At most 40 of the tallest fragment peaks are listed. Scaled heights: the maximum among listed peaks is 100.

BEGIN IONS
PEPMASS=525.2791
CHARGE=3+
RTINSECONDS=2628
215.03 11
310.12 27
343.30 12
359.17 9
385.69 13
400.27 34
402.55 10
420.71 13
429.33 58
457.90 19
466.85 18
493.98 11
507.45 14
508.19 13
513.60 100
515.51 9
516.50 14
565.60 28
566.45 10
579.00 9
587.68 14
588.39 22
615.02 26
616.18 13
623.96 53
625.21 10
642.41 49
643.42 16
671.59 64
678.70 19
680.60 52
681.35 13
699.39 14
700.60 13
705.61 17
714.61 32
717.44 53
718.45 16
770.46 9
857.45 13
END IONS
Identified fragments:
b2	215.03
y3	343.30
y7^2+	385.69
y4	400.27
y8^2+	429.33
b8-H2O^2+	457.90
b8^2+	466.85
y9^2+	493.98
b10-H2O^2+	579.00
b10^2+	587.68
b5	588.39
y11^2+	623.96
y6	642.41
y6 isotope	643.42
y12^2+	680.60
b6-H2O	699.39
b13-H2O^2+	705.61
b13^2+	714.61
b6	717.44
b6 isotope	718.45
y7	770.46
y8	857.45
Best candidate: ITLPYESQNQGPVK - very high
Modifications: none; Intensity explained: 57%; Bond coverage: 9 of 13; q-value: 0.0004; Stretches of unproven order: I1-T2, P4-Y5, N9-Q10, P12-V13

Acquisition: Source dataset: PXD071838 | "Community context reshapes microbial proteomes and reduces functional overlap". Protease: trypsin. Fragmentation type: CID. Fragment m/z values are accurate only to about 0.5.